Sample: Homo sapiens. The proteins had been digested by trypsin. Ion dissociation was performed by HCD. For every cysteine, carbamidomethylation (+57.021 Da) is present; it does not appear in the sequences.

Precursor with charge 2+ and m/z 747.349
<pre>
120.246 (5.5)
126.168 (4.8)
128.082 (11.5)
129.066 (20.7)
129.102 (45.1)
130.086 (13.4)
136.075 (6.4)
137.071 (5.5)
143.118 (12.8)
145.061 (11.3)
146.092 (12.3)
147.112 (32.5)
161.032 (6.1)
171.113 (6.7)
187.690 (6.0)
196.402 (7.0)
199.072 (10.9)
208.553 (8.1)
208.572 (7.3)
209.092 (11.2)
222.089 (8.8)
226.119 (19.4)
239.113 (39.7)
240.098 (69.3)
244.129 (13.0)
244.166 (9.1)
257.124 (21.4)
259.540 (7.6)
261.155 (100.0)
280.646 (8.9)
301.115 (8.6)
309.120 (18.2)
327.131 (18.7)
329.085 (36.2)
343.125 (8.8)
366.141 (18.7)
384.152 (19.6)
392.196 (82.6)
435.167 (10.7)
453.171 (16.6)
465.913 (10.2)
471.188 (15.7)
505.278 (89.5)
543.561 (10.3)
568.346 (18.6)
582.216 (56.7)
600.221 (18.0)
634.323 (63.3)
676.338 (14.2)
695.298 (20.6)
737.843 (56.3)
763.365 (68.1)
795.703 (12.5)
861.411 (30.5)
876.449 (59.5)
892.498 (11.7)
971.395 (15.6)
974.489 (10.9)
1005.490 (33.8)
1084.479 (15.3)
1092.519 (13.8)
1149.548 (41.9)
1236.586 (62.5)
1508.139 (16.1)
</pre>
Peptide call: QQSGSELEELMNK isolated at M+1 (0.90)
Calculated monoisotopic mass: 1491.6875 Da; Measured neutral mass: 1492.683 Da (M+1 peak)
Assignments: 147.112 y1, 261.155 y2, 392.196 y3, 505.278 y4, 634.323 y5, 763.365 y6, 876.449 y7, 1005.490 y8, 1092.519 y9, 1149.548 y10, 1236.586 y11, 257.124 b2, 129.102 y1-H2O, 130.086 y1-NH3, 244.129 y2-NH3, 239.113 b2-H2O, 240.098 b2-NH3, 327.131 b3-NH3, 384.152 b4-NH3, 471.188 b5-NH3, 600.221 b6-NH3, 971.395 b9-NH3, 1084.479 b10-NH3, 737.843 precursor-H2O²⁺, 145.061 internal SG